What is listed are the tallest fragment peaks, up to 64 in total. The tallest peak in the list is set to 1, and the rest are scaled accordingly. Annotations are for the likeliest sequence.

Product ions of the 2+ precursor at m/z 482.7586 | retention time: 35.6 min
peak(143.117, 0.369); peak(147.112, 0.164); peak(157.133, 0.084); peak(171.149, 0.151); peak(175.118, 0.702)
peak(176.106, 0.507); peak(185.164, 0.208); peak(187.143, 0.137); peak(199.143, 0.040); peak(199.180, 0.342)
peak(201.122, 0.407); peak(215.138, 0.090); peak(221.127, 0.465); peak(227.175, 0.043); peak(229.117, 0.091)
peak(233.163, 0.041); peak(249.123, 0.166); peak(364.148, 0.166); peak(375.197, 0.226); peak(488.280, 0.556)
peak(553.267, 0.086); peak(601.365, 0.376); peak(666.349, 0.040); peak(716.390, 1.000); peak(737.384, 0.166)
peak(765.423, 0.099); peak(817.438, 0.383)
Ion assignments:
175.118 y1
199.180 internal-II-CO
201.122 internal-DI-CO
221.127 a2
227.175 internal-II
229.117 internal-DI
249.123 b2
364.148 b3
375.197 y3
488.280 y4
601.365 y5
716.390 y6
817.438 y7
Leading candidate: FTDIIAER
Est. probability: 99%
Mods: none | Precursor mass error: +0.1 ppm | Matched intensity: 69% | Bonds covered: 6 of 7 | Precursor neutral mass: 963.503 Da | Order taken from the database: A6-E7

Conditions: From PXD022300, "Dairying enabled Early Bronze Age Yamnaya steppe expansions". Conditions of this sample: organism: Homo sapiens; material: dental calculus (ancient). Proteolysis: trypsin. What were the spectra measured on? Q Exactive HF.